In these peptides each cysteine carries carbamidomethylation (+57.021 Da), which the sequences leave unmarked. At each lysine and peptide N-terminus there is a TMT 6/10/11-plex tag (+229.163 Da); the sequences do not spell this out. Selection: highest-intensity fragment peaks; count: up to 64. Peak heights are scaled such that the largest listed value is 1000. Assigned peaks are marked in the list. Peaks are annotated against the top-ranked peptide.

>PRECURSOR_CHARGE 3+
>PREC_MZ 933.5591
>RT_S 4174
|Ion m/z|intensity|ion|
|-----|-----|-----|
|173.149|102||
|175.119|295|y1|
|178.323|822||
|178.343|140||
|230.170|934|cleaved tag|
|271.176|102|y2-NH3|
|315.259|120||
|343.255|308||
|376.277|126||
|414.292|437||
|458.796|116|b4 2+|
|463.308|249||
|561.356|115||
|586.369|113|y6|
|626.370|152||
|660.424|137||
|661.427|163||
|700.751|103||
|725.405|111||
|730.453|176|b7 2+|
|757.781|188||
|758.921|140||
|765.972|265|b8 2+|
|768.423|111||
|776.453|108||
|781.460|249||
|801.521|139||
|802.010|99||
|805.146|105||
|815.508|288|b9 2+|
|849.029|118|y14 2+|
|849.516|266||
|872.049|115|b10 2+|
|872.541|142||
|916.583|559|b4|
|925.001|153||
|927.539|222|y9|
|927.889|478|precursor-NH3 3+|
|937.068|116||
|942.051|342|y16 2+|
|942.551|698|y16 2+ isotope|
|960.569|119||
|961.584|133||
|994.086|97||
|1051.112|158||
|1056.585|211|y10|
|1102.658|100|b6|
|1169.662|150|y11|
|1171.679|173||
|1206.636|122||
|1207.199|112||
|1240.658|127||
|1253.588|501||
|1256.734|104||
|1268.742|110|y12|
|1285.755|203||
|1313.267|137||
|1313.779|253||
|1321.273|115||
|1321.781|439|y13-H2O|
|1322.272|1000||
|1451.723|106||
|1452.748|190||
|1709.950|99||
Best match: TKLDGEKAVLENNLGAAVLR
P(correct): 0.90
Chemical formula: C115[13C]12H219N30[15N]3O36
Monoisotopic mass: 2797.6634 Da
Precursor mass error: -2.8 ppm
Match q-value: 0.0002
Protein: Methionine adenosyltransferase 2 subunit beta (MAT2B, Q9NZL9)
Precursor neutral mass: 2797.655 Da
Order taken from the database: T1-D4, G5-E6, N12-L14, G15-L19

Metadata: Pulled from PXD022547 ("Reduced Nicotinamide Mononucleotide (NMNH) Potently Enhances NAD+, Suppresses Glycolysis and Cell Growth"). Organism of origin: Homo sapiens. Conditions of this sample: material: cultured cells. Digestion enzyme: trypsin. Fragment spectra were generated by HCD and measured on Orbitrap Fusion Lumos.